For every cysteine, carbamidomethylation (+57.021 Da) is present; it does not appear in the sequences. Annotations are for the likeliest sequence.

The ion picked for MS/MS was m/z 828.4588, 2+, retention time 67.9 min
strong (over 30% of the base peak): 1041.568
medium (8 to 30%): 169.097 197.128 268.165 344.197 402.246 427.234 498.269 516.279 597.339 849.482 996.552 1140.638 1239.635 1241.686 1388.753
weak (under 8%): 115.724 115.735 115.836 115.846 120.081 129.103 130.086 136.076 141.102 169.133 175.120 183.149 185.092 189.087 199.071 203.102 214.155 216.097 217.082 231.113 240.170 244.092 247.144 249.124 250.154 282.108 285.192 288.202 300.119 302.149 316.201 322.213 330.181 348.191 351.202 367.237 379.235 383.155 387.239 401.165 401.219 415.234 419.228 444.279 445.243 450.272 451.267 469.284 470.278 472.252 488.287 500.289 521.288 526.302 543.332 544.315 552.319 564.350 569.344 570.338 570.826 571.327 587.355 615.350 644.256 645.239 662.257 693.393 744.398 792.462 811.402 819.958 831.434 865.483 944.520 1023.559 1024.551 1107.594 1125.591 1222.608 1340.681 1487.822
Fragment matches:
175.120	y1
288.202	y2
402.246	y3
744.398	y6
831.434	y7
944.520	y8
1041.568	y9
521.288	y9++
1140.638	y10
570.826	y10++
1241.686	y11
1388.753	y12
1487.822	y13
169.097	b2
268.165	b3
415.234	b4
516.279	b5
615.350	b6
1023.559	y9-H2O
1024.551	y9-NH3
250.154	b3-H2O
498.269	b5-H2O
597.339	b6-H2O
141.102	a2
240.170	a3
387.239	a4
488.287	a5
587.355	a6
169.133	internal PV-CO
197.128	internal PV
231.113	internal FT-H2O
247.144	internal VF
249.124	internal FT
330.181	internal VFT-H2O
344.197	internal PVF
348.191	internal VFT
445.243	internal PVFT
544.315	internal PVFTV
120.081	Imm-F
Interpretation: APVFTVPLSNIDNLR (confident)
Modified residues: none | Precursor error: -0.7 ppm | Intensity explained: 65% | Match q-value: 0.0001 | Protein match: Titin (PSYICH_LOCUS13344, A0A9P0D1M7) | Organism: Psylliodes chrysocephalus | Precursor neutral mass: 1654.903 Da

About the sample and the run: The sample analysed here came from Psylliodes chrysocephalus. The sample: material: whole body, adult females (pool of 4). Digestion protease: trypsin. Spectra from Q Exactive, fragmentation method HCD.